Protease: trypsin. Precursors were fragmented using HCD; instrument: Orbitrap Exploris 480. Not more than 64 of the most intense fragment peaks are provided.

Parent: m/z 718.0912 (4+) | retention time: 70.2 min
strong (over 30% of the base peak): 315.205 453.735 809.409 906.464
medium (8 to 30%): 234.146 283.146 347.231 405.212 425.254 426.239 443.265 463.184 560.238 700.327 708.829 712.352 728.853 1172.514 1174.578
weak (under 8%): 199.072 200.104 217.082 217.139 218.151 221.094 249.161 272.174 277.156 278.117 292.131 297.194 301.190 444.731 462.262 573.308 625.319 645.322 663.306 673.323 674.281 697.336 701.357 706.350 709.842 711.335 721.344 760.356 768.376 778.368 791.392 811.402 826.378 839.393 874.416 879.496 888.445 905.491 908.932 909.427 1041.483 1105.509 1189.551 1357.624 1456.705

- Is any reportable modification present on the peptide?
  Yes, the peptide bears carbamidomethylation on K11.

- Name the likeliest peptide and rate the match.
  KYNYGAETNMK[+57.0215]VYGASEPPSYDLSK
Probability: 85%

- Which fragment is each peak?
  234.146 y2, 347.231 y3, 462.262 y4, 625.319 y5, 712.352 y6, 809.409 y7, 405.212 y7(2+), 906.464 y8, 453.735 y8(2+), 697.336 b6, 826.378 b7, 1172.514 b10, 1357.624 b11, 1456.705 b12, 728.853 b12(2+), 874.416 b15(2+), 791.392 y7-18, 888.445 y8-18, 444.731 y8-18(2+), 1105.509 y10-17, 908.932 b16-18(2+), 199.072 int SE-18, 217.082 int SE, 221.094 int YG, 278.117 int YN, 292.131 int YGA, 463.184 int PSYD, 560.238 int PPSYD, 663.306 int PSYDLS, 673.323 int PPSYDL, 909.427 b16-18(2+)+i

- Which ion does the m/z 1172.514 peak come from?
  The peak at m/z 1172.514 is the ion b10, which here means the first 10 residues (KYNYGAETNM), charge 1+.

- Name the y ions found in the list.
  y2, y3, y4, y5, y6, y7 and y8.

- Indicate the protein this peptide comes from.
  Egg-specific protein (693022, Q17219), residues 465 to 489.

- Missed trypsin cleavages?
  1 missed: after K1.